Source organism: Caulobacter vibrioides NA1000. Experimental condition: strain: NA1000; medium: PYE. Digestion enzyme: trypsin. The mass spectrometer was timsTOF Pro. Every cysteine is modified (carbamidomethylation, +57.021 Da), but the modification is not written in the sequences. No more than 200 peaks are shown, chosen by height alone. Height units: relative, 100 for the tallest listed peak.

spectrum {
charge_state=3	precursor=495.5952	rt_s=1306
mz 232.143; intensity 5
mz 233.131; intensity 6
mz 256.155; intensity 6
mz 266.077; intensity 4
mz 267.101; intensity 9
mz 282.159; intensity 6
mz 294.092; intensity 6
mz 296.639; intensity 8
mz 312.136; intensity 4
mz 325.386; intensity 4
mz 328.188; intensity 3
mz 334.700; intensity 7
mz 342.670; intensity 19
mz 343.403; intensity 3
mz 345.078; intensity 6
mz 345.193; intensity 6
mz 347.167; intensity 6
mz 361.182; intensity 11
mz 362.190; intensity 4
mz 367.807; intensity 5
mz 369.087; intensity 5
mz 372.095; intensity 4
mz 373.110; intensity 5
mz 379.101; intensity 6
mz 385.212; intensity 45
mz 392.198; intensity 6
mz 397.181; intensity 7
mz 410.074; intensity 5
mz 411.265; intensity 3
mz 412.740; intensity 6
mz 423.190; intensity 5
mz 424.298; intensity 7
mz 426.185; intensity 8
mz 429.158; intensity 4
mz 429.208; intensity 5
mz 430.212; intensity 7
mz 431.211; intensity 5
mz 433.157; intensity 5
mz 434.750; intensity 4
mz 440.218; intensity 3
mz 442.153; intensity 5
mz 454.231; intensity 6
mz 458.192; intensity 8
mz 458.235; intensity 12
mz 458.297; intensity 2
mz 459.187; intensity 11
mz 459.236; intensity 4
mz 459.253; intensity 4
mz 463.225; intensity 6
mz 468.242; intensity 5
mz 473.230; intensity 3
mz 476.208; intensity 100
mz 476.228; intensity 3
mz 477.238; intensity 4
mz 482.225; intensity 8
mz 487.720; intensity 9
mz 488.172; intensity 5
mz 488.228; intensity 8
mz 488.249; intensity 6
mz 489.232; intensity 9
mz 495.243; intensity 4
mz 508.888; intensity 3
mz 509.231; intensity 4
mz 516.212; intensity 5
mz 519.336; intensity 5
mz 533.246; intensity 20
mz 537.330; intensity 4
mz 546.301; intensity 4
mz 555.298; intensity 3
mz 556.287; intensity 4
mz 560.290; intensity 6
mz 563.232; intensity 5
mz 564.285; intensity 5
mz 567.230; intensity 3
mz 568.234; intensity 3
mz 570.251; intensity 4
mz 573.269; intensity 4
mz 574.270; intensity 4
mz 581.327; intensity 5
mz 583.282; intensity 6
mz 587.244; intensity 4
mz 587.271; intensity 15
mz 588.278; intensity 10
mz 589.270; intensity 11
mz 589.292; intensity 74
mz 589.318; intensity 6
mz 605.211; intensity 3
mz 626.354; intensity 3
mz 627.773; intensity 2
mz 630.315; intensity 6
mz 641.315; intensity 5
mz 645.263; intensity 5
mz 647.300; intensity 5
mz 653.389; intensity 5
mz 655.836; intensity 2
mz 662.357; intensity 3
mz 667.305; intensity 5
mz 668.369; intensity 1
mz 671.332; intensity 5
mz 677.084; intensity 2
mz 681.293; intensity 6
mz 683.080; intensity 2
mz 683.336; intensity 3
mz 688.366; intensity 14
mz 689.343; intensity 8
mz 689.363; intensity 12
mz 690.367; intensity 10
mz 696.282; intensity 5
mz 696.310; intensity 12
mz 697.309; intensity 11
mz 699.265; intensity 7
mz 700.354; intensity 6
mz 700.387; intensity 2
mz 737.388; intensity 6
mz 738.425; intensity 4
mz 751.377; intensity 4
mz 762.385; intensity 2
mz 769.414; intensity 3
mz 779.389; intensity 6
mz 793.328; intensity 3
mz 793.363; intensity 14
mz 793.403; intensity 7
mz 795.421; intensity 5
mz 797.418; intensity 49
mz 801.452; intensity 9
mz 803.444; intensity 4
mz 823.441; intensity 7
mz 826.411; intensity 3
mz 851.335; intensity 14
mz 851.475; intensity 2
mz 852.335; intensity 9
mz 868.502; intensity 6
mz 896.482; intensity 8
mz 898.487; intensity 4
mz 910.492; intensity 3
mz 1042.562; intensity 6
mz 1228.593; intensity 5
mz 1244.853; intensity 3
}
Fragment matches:
int. VLN(deam) 328.188
b7++ 342.670
y3 361.182
y3 isotope 362.190
int. GKNE 429.208
b5-H2O 440.218
int. NEPL 454.231
y4-H2O 458.192
b5 458.235
y4-NH3 459.187
b5 isotope 459.236
y4 476.208
b6-NH3 570.251
b6 587.271
b6 isotope 588.278
y5 589.292
b13++ 655.836
b7-NH3 667.305
y6-NH3 671.332
y6 688.366
y6 isotope 689.363
y6 2nd isotope 690.367
a8 769.414
b8-H2O 779.389
b8 797.418
y7 801.452
b9 896.482
y8 898.487
Proposed peptide: TGGKNEPLVLN(deam)GER
Certainty: 0.99
Formula: C62H105N19O23
Precursor error: +0.5 ppm
Backbone bonds with an ion: 8 of 13
Residues the ladder does not order: T1-N5, G12-E13